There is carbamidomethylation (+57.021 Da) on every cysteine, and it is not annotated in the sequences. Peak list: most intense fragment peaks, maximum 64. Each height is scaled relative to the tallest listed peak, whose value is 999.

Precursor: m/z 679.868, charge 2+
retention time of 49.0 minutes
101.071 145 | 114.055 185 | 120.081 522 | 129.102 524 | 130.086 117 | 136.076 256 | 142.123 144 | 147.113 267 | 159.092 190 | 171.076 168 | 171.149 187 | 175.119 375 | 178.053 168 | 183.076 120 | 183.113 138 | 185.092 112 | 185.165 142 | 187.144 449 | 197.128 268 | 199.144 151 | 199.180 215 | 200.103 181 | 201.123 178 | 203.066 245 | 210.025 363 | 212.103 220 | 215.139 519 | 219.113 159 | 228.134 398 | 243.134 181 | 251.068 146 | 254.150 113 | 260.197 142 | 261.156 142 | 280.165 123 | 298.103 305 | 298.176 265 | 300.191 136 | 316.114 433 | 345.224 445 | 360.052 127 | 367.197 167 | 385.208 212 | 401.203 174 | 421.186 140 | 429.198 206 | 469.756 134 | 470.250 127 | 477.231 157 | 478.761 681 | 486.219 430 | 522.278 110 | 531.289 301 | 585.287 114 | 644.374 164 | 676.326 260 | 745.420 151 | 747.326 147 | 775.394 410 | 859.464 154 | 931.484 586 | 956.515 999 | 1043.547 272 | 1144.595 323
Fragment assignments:
175.119,y1
187.144,a2
197.128,b2-18
215.139,b2
298.176,b3-18
345.224,y3
385.208,b4-18
401.203,int TIAD
469.756,y9-18^2
470.250,y9-17^2
478.761,y9^2
522.278,y10^2
531.289,y5
644.374,y6
745.420,y7
859.464,y8
956.515,y9
1043.547,y10
1144.595,y11
Assignment: LTTSPNTIADGLR
P(correct): 99%
Modifications: none
Chemical formula: C57H99N17O21
Calculated monoisotopic mass: 1357.7201 Da
Cleavages seen: 9 of 12
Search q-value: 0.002
From protein: L-serine ammonia-lyase (PLOB_00047511, A0ABN8PWS8)
Position in protein: 233-245
Taxon: Porites lobata
Neutral mass: 1357.721 Da
Residues the ladder does not order: L1-T2, A9-D10, G11-L12

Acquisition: The sample analysed here came from Porites lobata. Sample details: material: coral fragment; extract: host S9 post-mitochondrial protein fraction, tryptic digest. Enzymatic digestion was performed using trypsin. Instrument used: Q Exactive. Fragmentation used: HCD.